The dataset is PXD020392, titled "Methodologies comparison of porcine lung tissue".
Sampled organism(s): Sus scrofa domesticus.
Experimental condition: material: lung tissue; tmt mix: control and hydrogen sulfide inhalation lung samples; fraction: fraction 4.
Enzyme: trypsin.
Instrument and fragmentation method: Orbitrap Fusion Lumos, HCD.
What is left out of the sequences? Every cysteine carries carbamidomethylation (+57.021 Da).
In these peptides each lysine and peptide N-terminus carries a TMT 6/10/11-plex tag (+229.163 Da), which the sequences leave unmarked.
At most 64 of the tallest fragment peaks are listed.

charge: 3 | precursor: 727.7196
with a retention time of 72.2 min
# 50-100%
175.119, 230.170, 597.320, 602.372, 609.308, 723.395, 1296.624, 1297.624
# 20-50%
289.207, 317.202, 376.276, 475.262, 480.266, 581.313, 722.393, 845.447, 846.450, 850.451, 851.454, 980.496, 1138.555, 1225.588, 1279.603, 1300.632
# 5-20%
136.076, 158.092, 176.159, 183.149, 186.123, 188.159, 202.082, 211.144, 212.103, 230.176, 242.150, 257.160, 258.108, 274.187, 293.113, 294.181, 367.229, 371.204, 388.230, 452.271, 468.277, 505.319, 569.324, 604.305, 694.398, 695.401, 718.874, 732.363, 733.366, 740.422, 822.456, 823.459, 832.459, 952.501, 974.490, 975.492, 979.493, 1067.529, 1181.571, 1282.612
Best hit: HTEPNETTPLTEPEK
Est. probability: 90%
Modifications: only the fixed ones
Elemental formula: C89[13C]8H155N21[15N]2O33
Theoretical neutral mass: 2180.1367 Da
Precursor mass error: +0.1 ppm
Matched intensity: 19%
Backbone bonds with an ion: 7 of 14
Order taken from the database: P4-L10, T11-E12
Peak labels: 376.276 y1, 505.319 y2, 602.372 y3, 832.459 y5, 367.229 b1, 468.277 b2, 597.320 b3, 569.324 a3, 230.170 whole tag